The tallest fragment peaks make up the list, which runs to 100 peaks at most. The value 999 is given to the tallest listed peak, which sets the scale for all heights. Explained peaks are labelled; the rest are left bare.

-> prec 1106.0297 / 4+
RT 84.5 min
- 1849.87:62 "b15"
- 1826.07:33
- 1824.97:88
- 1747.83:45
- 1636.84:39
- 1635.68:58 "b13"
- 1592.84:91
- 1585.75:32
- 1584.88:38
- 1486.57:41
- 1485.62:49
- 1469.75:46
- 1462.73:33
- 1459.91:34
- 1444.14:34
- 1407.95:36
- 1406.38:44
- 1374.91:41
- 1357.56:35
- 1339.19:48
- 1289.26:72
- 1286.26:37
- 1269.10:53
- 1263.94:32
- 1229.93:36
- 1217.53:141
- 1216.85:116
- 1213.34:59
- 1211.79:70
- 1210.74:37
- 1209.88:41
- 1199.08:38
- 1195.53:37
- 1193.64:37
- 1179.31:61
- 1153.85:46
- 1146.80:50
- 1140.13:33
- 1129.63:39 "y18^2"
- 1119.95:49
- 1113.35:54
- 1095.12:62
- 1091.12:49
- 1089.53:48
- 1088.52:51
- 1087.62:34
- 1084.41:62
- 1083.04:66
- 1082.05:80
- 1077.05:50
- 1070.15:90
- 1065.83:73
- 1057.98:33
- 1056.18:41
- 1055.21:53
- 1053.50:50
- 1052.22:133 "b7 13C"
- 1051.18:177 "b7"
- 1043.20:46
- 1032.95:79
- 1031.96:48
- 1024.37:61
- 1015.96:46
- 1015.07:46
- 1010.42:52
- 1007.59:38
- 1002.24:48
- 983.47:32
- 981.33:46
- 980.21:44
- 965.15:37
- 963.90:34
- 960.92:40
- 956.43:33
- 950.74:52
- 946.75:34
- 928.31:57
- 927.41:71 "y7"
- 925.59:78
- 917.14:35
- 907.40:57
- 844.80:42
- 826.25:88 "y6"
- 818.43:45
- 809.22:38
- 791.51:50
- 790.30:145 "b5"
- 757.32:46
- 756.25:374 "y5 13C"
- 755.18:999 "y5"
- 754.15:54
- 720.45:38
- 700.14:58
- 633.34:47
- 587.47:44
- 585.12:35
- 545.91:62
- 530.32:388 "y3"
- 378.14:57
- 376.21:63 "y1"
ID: (tmt)-VTC(cam)TVC(cam)TPDGSEVDVDVVENEDGTFDIFYTAPQPGK(tmt) picked at isotope +1, probability 85%; alternatively something unlisted, probability 15%
Modified residues: a TMT 6/10/11-plex tag on the N-terminus, carbamidomethylation on C3, carbamidomethylation on C6 and a TMT 6/10/11-plex tag on K36
Elemental formula: C186[13C]8H297N43[15N]2O68S2
Intensity explained: 37%
Bonds covered: 10 of 35
Organism: Homo sapiens
Measured neutral mass: 4420.090 Da (M+1 peak)
Stretches of unproven order: V1-V5, C6-T7, P8-V13, D14-V15, D16-V18, E19-Y29, P32-Q33, P34-G35

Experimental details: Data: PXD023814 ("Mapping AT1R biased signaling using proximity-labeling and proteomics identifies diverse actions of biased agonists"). Species: Homo sapiens. Experimental condition: material: cells (streptavidin-enriched proximity-labeled proteins); genotype: doxycycline-inducible AT1R-APEX overexpression; extract: biotin-streptavidin enrichment; method: TMT multiplexed labeling, Orbitrap. The digesting enzyme was trypsin. Note that fragmentation was by CID. Fragment m/z values are accurate only to about 0.5.